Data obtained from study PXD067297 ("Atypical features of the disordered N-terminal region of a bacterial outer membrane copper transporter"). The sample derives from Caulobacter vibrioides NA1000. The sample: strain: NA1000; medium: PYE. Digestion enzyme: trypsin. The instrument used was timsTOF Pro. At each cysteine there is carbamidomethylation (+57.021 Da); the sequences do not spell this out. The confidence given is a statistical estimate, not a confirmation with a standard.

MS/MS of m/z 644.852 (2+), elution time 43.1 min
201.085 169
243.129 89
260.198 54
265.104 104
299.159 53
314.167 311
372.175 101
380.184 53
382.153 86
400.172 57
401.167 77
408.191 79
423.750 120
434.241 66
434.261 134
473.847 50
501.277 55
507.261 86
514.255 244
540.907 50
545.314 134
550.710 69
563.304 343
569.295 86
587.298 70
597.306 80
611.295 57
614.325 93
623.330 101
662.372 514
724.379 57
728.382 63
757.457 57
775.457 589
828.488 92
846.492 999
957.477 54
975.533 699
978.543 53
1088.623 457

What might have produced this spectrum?
* AELEAIVESSLK	confident

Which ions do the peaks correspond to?
201.085 b2, 260.198 y2, 314.167 b3, 372.175 int ELE, 423.750 y8^2, 434.261 y4, 514.255 b5, 563.304 y5, 662.372 y6, 775.457 y7, 828.488 y8-H2O, 846.492 y8, 975.533 y9, 1088.623 y10

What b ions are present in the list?
b2, b3 and b5.

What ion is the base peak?
You are looking at y8 at m/z 846.492, which corresponds to the last 8 residues (AIVESSLK), charge 1+.